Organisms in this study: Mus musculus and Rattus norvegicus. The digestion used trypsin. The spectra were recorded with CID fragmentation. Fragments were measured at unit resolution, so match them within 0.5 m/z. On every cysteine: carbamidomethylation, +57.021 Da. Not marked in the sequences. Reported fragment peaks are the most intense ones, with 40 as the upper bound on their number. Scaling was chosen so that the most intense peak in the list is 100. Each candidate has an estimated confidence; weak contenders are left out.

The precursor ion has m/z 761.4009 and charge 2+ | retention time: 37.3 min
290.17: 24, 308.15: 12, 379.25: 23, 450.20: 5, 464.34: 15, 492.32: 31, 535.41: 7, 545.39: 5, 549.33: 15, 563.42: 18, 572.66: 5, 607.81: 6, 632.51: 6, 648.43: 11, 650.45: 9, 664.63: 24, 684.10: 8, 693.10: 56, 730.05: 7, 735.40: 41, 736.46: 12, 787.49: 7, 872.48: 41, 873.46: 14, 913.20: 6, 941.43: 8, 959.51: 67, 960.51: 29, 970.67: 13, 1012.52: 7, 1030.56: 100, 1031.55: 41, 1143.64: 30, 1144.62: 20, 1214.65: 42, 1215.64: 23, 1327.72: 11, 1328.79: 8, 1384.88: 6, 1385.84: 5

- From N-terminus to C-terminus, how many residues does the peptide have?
  It contains 14 residues.

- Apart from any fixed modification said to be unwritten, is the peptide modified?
  Modifications to report: none.

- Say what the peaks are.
  290.17	b3-H2O
308.15	b3
379.25	b4
464.34	a5
492.32	b5
535.41	a6
545.39	b6-H2O
549.33	y4
563.42	b6
572.66	y10^2+
607.81	y11^2+
632.51	b7-H2O
648.43	y5
650.45	b7
664.63	y12^2+
684.10	y13-H2O^2+
693.10	y13^2+
735.40	y6
736.46	y6 iso1
787.49	b8
872.48	y7
873.46	y7 iso1
941.43	y8-H2O
959.51	y8
960.51	y8 iso1
1012.52	y9-H2O
1030.56	y9
1031.55	y9 iso1
1143.64	y10
1144.62	y10 iso1
1214.65	y11
1215.64	y11 iso1
1327.72	y12
1328.79	y12 iso1
1384.88	y13
1385.84	y13 iso1

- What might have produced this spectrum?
  1. HGLAIASHSVCLTR - 99%

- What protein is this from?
  Metal transporter CNNM1 (Cnnm1, Q0GA42, Mus musculus), residues 350 to 363; it is shared, with other genes numbering 1.

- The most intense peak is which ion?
  Peak m/z 1030.56 -> y9: the last 9 residues (ASHSVCLTR), charge 1+.

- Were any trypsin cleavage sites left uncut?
  No site was missed.